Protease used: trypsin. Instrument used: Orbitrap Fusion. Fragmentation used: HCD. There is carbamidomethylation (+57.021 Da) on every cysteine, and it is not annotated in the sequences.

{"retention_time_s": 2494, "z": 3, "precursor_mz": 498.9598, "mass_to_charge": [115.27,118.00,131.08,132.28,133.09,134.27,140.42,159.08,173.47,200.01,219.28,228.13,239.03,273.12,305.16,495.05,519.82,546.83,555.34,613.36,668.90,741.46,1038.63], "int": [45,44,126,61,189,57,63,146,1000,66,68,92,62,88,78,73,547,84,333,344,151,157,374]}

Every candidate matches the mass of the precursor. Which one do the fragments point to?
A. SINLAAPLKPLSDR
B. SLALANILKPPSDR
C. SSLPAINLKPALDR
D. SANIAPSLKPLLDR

D (SANIAPSLKPLLDR).

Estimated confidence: 0.99
Peak assignments: 131.08 -> a2 | 159.08 -> b2 | 228.13 -> NI internal | 273.12 -> b3 | 519.82 -> y9 2+ | 546.83 -> b11 2+ | 555.34 -> y10 2+ | 613.36 -> y5 | 668.90 -> y12 2+ | 741.46 -> y6 | 1038.63 -> y9